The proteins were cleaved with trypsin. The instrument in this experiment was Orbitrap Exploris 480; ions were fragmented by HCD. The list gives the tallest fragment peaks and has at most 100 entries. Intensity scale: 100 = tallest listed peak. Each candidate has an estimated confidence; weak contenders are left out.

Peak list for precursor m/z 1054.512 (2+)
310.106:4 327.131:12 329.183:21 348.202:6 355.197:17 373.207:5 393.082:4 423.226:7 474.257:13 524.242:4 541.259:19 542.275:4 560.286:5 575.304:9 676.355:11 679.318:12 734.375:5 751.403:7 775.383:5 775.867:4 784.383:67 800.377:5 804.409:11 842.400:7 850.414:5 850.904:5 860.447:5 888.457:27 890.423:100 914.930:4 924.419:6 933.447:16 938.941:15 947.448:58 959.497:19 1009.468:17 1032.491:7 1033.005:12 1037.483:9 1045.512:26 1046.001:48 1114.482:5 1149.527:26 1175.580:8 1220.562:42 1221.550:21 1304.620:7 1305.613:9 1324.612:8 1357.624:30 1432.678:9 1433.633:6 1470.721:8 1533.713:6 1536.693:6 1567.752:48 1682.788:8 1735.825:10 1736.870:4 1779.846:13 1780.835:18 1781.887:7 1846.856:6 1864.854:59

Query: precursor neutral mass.
The calculation (m/z − 1.00728) × 2 returns 2107.009 Da.

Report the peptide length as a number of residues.
Number of residues: 20.

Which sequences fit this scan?
TLNPDPLHASEEGATTTEPK [very high, 99%]

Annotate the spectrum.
[(327.13, "int NPD"), (329.18, "b3"), (348.20, "int PLH"), (355.20, "y3-H2O"), (373.21, "y3"), (423.23, "int PDPL"), (474.26, "y4"), (524.24, "b5-NH3"), (541.26, "b5"), (560.29, "int PDPLH"), (575.30, "y5"), (676.36, "y6"), (679.32, "y13++"), (734.38, "b7-NH3"), (751.40, "b7"), (775.38, "y15-H2O++"), (775.87, "y15-NH3++"), (784.38, "y15++"), (804.41, "y8"), (888.46, "b8"), (890.42, "y17++"), (924.42, "b18-NH3++"), (933.45, "y9"), (938.94, "y18-NH3++"), (947.45, "y18++"), (959.50, "b9"), (1045.51, "parent-H2O++"), (1046.00, "parent-NH3++"), (1149.53, "y11"), (1175.58, "b11"), (1220.56, "y12"), (1304.62, "b12"), (1305.61, "b12 isotope"), (1357.62, "y13"), (1432.68, "b14"), (1470.72, "y14"), (1533.71, "b15"), (1567.75, "y15"), (1682.79, "y16"), (1735.83, "b17"), (1779.85, "y17"), (1780.84, "y17 isotope"), (1846.86, "b18-H2O"), (1864.85, "b18")]